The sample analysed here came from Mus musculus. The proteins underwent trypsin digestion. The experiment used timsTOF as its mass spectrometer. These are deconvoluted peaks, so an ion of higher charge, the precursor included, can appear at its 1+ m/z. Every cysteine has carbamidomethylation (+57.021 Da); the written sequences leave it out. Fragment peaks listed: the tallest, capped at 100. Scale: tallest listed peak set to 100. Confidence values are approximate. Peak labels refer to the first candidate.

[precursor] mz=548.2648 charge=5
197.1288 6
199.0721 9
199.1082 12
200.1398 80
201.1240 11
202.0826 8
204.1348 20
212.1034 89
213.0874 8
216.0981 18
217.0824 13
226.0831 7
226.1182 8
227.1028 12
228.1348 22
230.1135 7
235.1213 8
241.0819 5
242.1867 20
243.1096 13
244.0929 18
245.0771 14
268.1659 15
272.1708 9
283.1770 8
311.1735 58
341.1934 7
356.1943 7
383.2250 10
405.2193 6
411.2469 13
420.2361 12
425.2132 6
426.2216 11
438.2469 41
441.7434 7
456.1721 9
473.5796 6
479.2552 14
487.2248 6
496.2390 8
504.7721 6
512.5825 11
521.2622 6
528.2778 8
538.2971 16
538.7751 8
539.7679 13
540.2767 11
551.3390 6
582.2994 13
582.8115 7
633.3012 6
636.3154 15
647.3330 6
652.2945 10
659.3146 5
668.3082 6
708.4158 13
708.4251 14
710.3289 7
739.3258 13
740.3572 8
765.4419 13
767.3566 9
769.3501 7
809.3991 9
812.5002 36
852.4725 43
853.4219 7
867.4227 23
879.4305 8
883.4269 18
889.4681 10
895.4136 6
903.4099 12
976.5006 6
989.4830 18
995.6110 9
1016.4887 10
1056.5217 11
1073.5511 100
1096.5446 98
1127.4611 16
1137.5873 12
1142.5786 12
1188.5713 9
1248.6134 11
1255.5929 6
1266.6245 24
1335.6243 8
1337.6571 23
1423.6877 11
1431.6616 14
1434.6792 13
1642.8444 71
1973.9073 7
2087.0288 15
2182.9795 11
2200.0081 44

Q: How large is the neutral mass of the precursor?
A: Mass (neutral) 2736.288 Da, computed as (m/z − 1.00728) × 5.

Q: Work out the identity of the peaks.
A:
mz,ion
204.1348,y_2
341.1934,y_3
438.2469,y_4
889.4681,y_8
976.5006,y_9
1073.5511,y_10
1188.5713,y_11
659.3146,y_12(2+)
1431.6616,y_13
1973.9073,y_18
2200.0081,y_20
1255.5929,y_23(2+)
228.1348,b_2
538.2971,b_5
767.3566,b_21(3+)
420.2361,y_4-18
1056.5217,y_10-17
528.2778,y_10-18(2+)
2182.9795,y_20-17
200.1398,a_2
311.1735,PNV internal
456.1721,PEND internal
636.3154,PSSNHL internal

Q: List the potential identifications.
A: NIPNVPENDANKNEDPSSNHLPHGK [99%]

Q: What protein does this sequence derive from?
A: Protein GOLM2 (Golm2, Q6P2L7), residues 215 to 239.

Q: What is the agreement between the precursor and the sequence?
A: Expected m/z 548.2643; deviation +0.9 ppm.